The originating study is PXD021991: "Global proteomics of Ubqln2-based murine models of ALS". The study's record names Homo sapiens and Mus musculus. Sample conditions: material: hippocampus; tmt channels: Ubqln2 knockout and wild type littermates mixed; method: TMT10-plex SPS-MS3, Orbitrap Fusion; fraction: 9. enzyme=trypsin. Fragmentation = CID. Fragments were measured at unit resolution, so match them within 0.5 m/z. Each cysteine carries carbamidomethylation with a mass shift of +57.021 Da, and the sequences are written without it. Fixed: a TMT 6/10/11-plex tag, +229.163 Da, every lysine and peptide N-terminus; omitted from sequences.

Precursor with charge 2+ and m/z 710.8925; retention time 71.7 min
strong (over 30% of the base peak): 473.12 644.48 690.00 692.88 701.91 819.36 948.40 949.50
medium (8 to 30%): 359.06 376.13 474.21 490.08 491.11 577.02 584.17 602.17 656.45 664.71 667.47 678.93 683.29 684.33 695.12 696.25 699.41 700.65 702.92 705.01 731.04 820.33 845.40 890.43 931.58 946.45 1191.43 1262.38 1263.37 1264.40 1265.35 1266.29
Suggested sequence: EMSLEEPK
Confidence: confident, 99%
Molecular formula: C56[13C]8H107N11[15N]2O20S | Calculated mass: 1419.7685 Da | Explained intensity: 54% | Bond coverage: 7 of 7 | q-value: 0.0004 | Order not shown by the fragments: none
Ion assignments: 376.13: y1, 473.12: y2, 602.17: y3, 731.04: y4, 931.58: y6, 359.06: b1, 490.08: b2, 577.02: b3, 690.00: b4, 819.36: b5, 948.40: b6, 584.17: y3-18, 701.91: parent-18^2, 474.21: y2 M+1, 820.33: b5 M+1, 949.50: b6 M+1